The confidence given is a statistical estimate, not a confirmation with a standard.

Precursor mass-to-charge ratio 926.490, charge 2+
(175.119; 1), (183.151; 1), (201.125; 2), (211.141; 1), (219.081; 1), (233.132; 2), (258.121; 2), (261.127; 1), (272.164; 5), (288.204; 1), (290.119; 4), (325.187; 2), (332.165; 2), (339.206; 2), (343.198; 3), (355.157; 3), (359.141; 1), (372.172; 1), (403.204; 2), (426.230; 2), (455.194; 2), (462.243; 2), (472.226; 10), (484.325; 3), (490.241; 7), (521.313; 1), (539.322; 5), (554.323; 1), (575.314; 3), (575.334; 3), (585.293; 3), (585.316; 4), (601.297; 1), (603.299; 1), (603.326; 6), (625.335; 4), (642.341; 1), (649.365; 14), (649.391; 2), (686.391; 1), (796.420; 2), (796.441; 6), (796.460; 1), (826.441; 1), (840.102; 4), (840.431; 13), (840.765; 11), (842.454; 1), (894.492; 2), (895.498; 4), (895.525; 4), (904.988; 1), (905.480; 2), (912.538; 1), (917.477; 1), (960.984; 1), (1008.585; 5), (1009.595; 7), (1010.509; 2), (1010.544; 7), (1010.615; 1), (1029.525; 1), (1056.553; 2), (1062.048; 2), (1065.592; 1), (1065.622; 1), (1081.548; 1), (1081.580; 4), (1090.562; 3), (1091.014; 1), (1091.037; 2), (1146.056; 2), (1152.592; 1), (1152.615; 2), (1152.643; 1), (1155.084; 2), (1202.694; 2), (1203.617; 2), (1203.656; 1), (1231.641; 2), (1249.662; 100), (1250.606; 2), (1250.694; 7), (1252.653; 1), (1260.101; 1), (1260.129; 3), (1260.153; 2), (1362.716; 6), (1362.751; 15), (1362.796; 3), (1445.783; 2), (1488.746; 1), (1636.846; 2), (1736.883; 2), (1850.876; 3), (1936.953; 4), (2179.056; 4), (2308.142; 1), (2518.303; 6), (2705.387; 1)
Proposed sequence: SISAMLPAADVFPYTIR
Conf.: highly likely, 95%
PTMs: none
Calculated monoisotopic mass: 1850.9601 Da
Cleavages seen: 11 of 16
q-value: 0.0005
Fragment matches: [(1249.662, "y11"), (1362.751, "y12"), (649.365, "y5"), (472.226, "b5-18"), (490.241, "b5"), (1010.544, "y8"), (603.326, "b6"), (796.441, "y6"), (272.164, "int ISA"), (1081.580, "y9"), (895.498, "y7"), (585.316, "b6-18"), (290.119, "int SAM"), (625.335, "y11^2"), (403.204, "int ISAM"), (1152.615, "y10"), (1056.553, "b11"), (1203.617, "b12"), (462.243, "a5"), (201.125, "b2"), (1231.641, "y11-18"), (233.132, "int PY-28"), (175.119, "y1"), (261.127, "int PY"), (842.454, "b9"), (288.204, "y2"), (826.441, "y15^2"), (917.477, "precursor-18^2")]

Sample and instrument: The protease used was trypsin. Instrument for these spectra: Q Exactive HF.